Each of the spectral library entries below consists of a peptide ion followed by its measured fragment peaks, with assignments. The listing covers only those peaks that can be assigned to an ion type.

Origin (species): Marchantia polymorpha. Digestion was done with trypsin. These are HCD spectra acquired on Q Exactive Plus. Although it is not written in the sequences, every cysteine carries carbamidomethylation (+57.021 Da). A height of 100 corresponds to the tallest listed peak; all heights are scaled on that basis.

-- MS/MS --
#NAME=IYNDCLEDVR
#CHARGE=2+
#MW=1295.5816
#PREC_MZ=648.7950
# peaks
(102.055, 12) (imm E)|(136.075, 100) (imm Y)|(175.119, 40) (y1)|(249.159, 89) (a2)|(274.186, 68) (y2)
(277.154, 24) (b2)|(278.111, 7) (internal YN)|(389.214, 11) (y3)|(391.193, 7) (b3)|(518.255, 14) (y4)
(631.346, 15) (y5)|(791.369, 30) (y6)|(906.398, 33) (y7)|(1003.416, 11) (y8-NH3)|(1020.439, 94) (y8)
(1183.505, 26) (y9)
Confidence: 90%

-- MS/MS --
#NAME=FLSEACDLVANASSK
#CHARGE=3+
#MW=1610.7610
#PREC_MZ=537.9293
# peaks
(120.081, 41) (imm F)|(129.102, 6) (y1-H2O)|(133.043, 12) (imm C(cam))|(143.118, 6) (internal VA-CO)|(147.113, 7) (y1)
(171.113, 4) (internal VA)|(186.087, 12) (internal AN)|(189.087, 5) (internal SE-CO)|(201.123, 8) (internal LS)|(217.081, 11) (internal SE)
(233.165, 34) (a2)|(234.145, 14) (y2)|(257.124, 6) (internal ANA)|(261.159, 14) (b2)|(276.064, 9) (internal CD)
(285.154, 6) (internal VAN)|(288.119, 12) (internal SEA)|(321.176, 19) (y3)|(328.187, 6) (internal DLV)|(347.101, 11) (internal ACD)
(348.191, 5) (b3)|(374.203, 4) (y4-H2O)|(389.146, 5) (internal CDL)|(392.213, 15) (y4)|(459.223, 6) (b4-H2O)
(477.238, 7) (b4)|(489.226, 5) (y5-NH3)|(506.257, 24) (y5)|(530.261, 6) (b5-H2O)|(548.271, 9) (b5)
(559.281, 4) (y6-H2O)|(560.270, 4) (y6-NH3)|(577.293, 100) (y6)|(676.361, 60) (y7)|(805.315, 6) (b7-H2O)
(823.328, 27) (b7)|(904.472, 7) (y9)|(936.410, 4) (b8)
Confidence: 99%

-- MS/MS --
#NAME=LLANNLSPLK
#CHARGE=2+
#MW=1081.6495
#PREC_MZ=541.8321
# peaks
(129.102, 11) (y1-H2O)|(130.086, 7) (y1-NH3)|(147.113, 21) (y1)|(157.133, 7) (internal LA-CO)|(185.129, 6) (internal LA)
(186.087, 5) (internal AN)|(199.180, 91) (a2)|(201.124, 4) (internal LS)|(227.175, 42) (b2)|(260.195, 15) (y2)
(298.211, 4) (b3)|(300.130, 6) (internal ANN)|(357.249, 42) (y3)|(413.214, 4) (internal LANN)|(444.281, 23) (y4)
(485.290, 3) (y9++)|(557.363, 6) (y5)|(671.410, 8) (y6)|(785.452, 24) (y7)|(805.448, 27) (b8-H2O)
(839.465, 7) (y8-NH3)|(856.487, 100) (y8)|(969.569, 15) (y9)
Confidence: 99%

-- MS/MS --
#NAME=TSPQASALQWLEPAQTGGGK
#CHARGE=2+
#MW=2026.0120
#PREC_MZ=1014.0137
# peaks
(101.071, 3) (imm Q)|(129.102, 2) (y1-H2O)|(198.123, 3) (internal PQ-CO)|(204.134, 3) (y2)|(226.118, 30) (internal PQ)
(261.156, 4) (y3)|(268.128, 3) (b3-H2O)|(297.155, 27) (internal PQA)|(318.176, 11) (y4)|(384.187, 12) (internal SPQA)
(414.196, 5) (b4)|(419.224, 20) (y5)|(455.223, 7) (internal PQASA)|(467.225, 5) (b5-H2O)|(485.234, 8) (b5)
(530.255, 3) (y6-NH3)|(547.284, 7) (y6)|(554.253, 5) (b6-H2O)|(568.306, 9) (internal PQASAL)|(572.266, 3) (b6)
(618.322, 3) (y7)|(625.292, 10) (b7-H2O)|(643.303, 8) (b7)|(715.371, 100) (y8)|(738.377, 7) (b8-H2O)
(756.387, 8) (b8)|(826.402, 11) (y9-H2O)|(844.413, 38) (y9)|(866.439, 5) (b9-H2O)|(884.447, 7) (b9)
(910.961, 3) (y18-H2O++)|(911.459, 9) (y18-NH3++)|(919.972, 34) (y18++)|(957.498, 30) (y10)|(1053.499, 2) (b10-NH3)
(1070.526, 6) (b10)|(1143.575, 42) (y11)|(1183.604, 4) (b11)|(1253.614, 3) (y12-H2O)|(1254.611, 14) (y12-NH3)
(1271.635, 21) (y12)|(1312.651, 4) (b12)|(1384.719, 20) (y13)|(1455.757, 11) (y14)|(1542.792, 16) (y15)
(1613.825, 9) (y16)
Confidence: 99%

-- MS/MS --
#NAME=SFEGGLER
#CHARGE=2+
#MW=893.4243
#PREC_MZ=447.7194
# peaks
(102.055, 3) (imm E)|(112.087, 1) (imm R-NH3)|(120.081, 21) (imm F)|(158.092, 1) (y1-NH3)|(175.119, 12) (y1)
(207.113, 100) (a2)|(215.138, 2) (internal LE-CO)|(235.107, 17) (b2)|(243.134, 2) (internal LE)|(244.092, 1) (internal EGG)
(249.123, 4) (internal FE-CO)|(277.118, 3) (internal FE)|(287.132, 2) (y2-NH3)|(304.161, 4) (y2)|(364.150, 1) (b3)
(474.266, 4) (y4)|(514.264, 1) (y5-NH3)|(531.288, 41) (y5)|(642.320, 8) (y6-H2O)|(660.330, 57) (y6)
(807.398, 2) (y7)
Confidence: 99%

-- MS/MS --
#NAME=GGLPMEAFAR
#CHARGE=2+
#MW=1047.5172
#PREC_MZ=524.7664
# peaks
(102.055, 3) (imm E)|(120.081, 9) (imm F)|(143.118, 29) (internal GL-CO)|(171.111, 2) (internal GL)|(175.118, 11) (y1)
(183.149, 3) (internal LP-CO)|(200.139, 5) (a3)|(201.087, 2) (internal EA)|(201.105, 29) (internal PM-CO)|(211.143, 3) (internal LP)
(228.134, 7) (b3)|(229.100, 16) (internal PM)|(246.155, 4) (y2)|(358.141, 8) (internal PME)|(393.224, 6) (y3)
(411.201, 100) (y7++)|(429.178, 3) (internal PMEA)|(464.260, 22) (y4)|(575.292, 3) (y5-H2O)|(593.303, 57) (y5)
(724.342, 50) (y6)|(821.392, 80) (y7)
Confidence: 99%